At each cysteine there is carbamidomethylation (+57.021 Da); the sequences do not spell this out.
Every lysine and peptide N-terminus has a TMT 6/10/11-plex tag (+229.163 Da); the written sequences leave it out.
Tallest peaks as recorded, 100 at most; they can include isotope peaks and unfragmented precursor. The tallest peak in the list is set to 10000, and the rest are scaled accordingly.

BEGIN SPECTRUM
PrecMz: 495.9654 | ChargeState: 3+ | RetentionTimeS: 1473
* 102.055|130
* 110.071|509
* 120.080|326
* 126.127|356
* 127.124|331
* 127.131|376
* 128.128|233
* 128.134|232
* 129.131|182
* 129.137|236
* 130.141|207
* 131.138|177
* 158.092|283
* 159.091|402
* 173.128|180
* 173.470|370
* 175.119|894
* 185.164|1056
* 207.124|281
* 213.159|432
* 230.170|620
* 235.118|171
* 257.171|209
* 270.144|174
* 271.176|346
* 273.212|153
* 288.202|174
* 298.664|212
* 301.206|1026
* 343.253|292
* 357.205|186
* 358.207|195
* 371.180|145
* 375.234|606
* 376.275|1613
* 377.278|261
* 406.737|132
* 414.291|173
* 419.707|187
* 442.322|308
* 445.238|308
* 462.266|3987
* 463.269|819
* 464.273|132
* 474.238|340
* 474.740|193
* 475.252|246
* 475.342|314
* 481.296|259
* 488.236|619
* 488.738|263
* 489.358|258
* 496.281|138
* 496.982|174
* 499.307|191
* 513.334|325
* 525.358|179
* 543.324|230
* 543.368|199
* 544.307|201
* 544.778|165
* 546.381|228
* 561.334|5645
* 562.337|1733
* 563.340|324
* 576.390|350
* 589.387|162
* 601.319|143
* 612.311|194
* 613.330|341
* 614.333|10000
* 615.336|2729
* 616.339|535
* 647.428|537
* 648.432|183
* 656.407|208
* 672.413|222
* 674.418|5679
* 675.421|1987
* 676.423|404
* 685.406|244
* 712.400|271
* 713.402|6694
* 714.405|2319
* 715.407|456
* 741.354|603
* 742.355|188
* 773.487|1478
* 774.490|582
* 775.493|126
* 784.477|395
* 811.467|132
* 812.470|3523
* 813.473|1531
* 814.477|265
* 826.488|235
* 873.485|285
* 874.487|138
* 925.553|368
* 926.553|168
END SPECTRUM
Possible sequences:
  APTDVVIVSSLR - 0.99
PTMs: only the fixed ones | Chemical formula: C63[13C]4H117N16[15N]O20 | Share of listed intensity explained: 82% | Bonds covered: 10 of 11 | Neutral mass: 1484.874 Da
Assignments:
126.127  reporter
127.124  reporter
127.131  reporter
128.128  reporter
128.134  reporter
129.131  reporter
129.137  reporter
130.141  reporter
131.138  reporter
158.092  y1-NH3
175.119  y1
185.164  internal VI-CO
213.159  internal VI
230.170  tag ion
271.176  y2-NH3
273.212  a1
288.202  y2
301.206  b1
358.207  y3-NH3
375.234  y3
445.238  y4-NH3
462.266  y4
463.269  y4 isotope
464.273  y4 2nd isotope
481.296  b3-H2O
499.307  b3
543.324  y5-H2O
544.307  y5-NH3
561.334  y5
562.337  y5 isotope
563.340  y5 2nd isotope
614.333  b4
615.336  b4 isotope
616.339  b4 2nd isotope
656.407  y6-H2O
674.418  y6
675.421  y6 isotope
676.423  y6 2nd isotope
685.406  a5
713.402  b5
714.405  b5 isotope
715.407  b5 2nd isotope
773.487  y7
774.490  y7 isotope
775.493  y7 2nd isotope
784.477  a6
812.470  b6
813.473  b6 isotope
814.477  b6 2nd isotope
925.553  b7
926.553  b7 isotope

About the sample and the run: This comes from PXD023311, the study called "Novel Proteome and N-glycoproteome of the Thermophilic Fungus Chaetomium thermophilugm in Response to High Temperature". The origin of the sample is Thermochaetoides thermophila. Sample details: strain: CGMCC 3.17990; material: mycelium; medium: CCM medium; time: 3 days growth; temperature: 30, 50 and 55 °C mixed in one TMT set; fraction: 13. enzyme=trypsin. Tandem mass spectra were obtained on Q Exactive Plus by means of HCD fragmentation.